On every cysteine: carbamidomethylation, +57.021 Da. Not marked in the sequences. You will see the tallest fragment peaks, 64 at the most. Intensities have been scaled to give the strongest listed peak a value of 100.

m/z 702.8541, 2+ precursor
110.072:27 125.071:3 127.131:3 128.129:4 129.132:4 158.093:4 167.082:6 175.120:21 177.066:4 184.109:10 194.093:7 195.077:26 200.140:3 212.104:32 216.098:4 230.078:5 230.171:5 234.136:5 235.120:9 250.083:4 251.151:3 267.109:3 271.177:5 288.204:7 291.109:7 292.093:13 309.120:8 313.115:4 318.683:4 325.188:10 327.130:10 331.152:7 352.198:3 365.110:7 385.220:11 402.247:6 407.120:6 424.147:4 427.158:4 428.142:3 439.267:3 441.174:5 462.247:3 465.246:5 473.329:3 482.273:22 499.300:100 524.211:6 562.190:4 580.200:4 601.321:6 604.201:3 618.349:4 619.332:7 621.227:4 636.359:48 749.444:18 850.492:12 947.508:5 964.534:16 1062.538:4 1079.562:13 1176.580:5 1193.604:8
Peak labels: 175.120: y1 +R, 288.204: y2 +L, 402.247: y3 +N, 499.300: y4 +P, 636.359: y5 +H, 749.444: y6 +I, 850.492: y7 +T, 964.534: y8 +N, 1079.562: y9 +N(deam), 1193.604: y10 +N, 212.104: b2 +NP, 441.174: b4 +NN(deam), 158.093: y1-NH3, 271.177: y2-NH3, 385.220: y3-NH3, 482.273: y4-NH3, 619.332: y5-NH3, 947.508: y8-NH3, 1062.538: y9-NH3, 1176.580: y10-NH3, 194.093: b2-H2O, 195.077: b2-NH3, 309.120: b3-NH3, 424.147: b4-NH3, 184.109: a2, 216.098: int NT, 230.078: int NN(deam), 235.120: int HP, 251.151: int IH, 325.188: int PNL, 327.130: int PNN(deam), 352.198: int TIH, 462.247: int IHPN, 110.072: imm H
Possible peptides:
#1 NPNN(deam)NTIHPNLR, 98%
Modifications: deamidation on N4
Formula: C58H93N21O20
Precursor mass error: +2.2 ppm
Share of listed intensity explained: 77%
Measured neutral mass: 1403.694 Da

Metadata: The sample was taken from Mus musculus. Experimental condition: strain: C57BL/6J; material: pancreatic islets.